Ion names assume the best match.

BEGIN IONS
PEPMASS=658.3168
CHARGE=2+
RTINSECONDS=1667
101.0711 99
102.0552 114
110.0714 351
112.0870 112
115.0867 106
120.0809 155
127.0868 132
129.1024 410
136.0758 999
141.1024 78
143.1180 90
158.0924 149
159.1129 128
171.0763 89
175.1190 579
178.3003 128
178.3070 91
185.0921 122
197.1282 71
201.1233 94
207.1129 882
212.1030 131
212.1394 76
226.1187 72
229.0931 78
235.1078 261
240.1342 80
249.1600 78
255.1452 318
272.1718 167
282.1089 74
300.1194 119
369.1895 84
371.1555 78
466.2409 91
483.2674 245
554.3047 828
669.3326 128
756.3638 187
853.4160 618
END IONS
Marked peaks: 112.09 = Imm-R-NH3; 136.08 = Imm-Y; 158.09 = y1-NH3; 175.12 = y1; 185.09 = int PS; 207.11 = a2; 212.10 = int PN; 235.11 = b2; 255.15 = y2-NH3; 272.17 = y2; 282.11 = int DPS-H2O; 300.12 = int DPS; 369.19 = y3-NH3; 371.16 = int PSDA; 466.24 = y4-NH3; 483.27 = y4; 554.30 = y5; 669.33 = y6; 756.36 = y7; 853.42 = y8
Match: AYLDPSDAPNPR, firm
PTMs: none | Precursor error: -1.0 ppm | Backbone bonds with an ion: 8 of 11 | Protein: phospholipase D (O3P69_012226, A0AAW0TD05) | Protein positions: 889-900 | Organism: Scylla paramamosain

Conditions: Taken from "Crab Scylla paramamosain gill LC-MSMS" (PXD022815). The sample under study is from Scylla paramamosain. Enzymatic digestion was performed using trypsin. Measured on Orbitrap Fusion Lumos (HCD).